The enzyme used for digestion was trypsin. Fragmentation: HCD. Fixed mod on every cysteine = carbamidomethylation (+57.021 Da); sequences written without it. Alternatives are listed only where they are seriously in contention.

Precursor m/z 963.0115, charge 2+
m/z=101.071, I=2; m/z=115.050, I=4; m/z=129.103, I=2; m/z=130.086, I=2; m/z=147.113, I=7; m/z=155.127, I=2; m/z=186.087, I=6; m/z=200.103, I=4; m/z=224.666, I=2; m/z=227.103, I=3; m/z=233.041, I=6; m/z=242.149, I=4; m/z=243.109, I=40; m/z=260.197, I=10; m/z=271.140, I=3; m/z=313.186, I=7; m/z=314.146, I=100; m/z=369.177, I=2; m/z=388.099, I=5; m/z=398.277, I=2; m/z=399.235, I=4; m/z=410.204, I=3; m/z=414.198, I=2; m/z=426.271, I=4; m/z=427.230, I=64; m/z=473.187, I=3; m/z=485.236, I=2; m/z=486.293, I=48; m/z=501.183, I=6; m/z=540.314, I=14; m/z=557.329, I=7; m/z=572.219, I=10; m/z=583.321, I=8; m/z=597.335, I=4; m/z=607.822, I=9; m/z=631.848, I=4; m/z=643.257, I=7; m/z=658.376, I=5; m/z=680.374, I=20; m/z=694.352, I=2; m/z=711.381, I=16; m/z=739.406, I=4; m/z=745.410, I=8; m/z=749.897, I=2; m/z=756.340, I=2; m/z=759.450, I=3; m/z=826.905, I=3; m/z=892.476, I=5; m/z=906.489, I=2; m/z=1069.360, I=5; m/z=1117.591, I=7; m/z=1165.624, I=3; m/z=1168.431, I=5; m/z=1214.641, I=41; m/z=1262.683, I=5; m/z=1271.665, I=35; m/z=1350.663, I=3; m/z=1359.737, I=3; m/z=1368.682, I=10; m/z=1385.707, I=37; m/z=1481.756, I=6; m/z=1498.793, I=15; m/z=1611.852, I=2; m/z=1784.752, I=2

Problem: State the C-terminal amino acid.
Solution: K, that is, lysine.

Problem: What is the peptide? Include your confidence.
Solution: (carb)-AAGALLNGPPQFSTAPEIK
Certainty: firm, 99%

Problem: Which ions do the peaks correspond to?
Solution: immonium Q at 101.07, b1 at 115.05, y1-H2O at 129.10, y1-NH3 at 130.09, y1 at 147.11, b2 at 186.09, internal AGA at 200.10, internal PE at 227.10, internal GAL at 242.15, b3 at 243.11, y2 at 260.20, internal AGAL at 313.19, b4 at 314.15, a5 at 399.24, b5 at 427.23, y4 at 486.29, b6 at 540.31, y5 at 557.33, y11²⁺ at 607.82, y6 at 658.38, b8-NH3 at 694.35, b8 at 711.38, y7 at 745.41, y14²⁺ at 749.90, y8 at 892.48, y10 at 1117.59, y11 at 1214.64, y12 at 1271.67, b14 at 1368.68, y13 at 1385.71, y14-NH3 at 1481.76, y14 at 1498.79

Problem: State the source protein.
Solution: CCR4-NOT transcription complex subunit 3 (CNOT3, O75175), residues 517 to 535.

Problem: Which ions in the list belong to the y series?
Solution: y1, y2, y4, y5, y6, y7, y8, y10, y11, y12, y13 and y14.